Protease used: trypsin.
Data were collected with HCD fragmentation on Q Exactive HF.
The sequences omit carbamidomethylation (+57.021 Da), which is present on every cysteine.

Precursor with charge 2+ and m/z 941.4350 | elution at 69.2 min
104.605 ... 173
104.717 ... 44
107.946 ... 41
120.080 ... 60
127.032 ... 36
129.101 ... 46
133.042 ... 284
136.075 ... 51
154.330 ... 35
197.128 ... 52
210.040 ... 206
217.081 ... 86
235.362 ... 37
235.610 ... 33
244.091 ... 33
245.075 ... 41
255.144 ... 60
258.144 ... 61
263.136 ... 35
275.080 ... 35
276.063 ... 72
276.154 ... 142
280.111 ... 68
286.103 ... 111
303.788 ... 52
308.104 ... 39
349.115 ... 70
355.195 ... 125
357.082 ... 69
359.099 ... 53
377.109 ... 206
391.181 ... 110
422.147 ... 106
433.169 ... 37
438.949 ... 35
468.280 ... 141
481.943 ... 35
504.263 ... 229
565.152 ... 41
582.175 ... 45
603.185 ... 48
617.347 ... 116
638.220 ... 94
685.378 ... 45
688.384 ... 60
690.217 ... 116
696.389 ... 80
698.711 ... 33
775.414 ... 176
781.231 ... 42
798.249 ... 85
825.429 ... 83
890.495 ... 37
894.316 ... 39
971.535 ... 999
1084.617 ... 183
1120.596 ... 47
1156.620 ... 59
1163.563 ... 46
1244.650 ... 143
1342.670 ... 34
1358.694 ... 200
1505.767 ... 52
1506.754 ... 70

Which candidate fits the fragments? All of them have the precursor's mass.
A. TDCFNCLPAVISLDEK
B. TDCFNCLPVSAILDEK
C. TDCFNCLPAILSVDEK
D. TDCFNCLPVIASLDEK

Best fit: B

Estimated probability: 0.99
Peak labels: 120.080: imm. F, 129.101: y1-H2O, 133.042: imm. C(cam), 197.128: int(PV), 217.081: b2, 245.075: int(DE), 258.144: y2-H2O, 275.080: int(NC), 276.063: int(DC), 276.154: y2, 280.111: int(CF-CO), 308.104: int(CF), 349.115: a3, 355.195: int(PVSA), 359.099: b3-H2O, 377.109: b3, 391.181: y3, 422.147: int(CFN), 468.280: int(PVSAI), 504.263: y4, 582.175: int(CFNC), 617.347: y5, 638.220: b5, 688.384: y6, 775.414: y7, 781.231: b6-NH3, 798.249: b6, 971.535: y9, 1084.617: y10, 1244.650: y11, 1358.694: y12, 1505.767: y13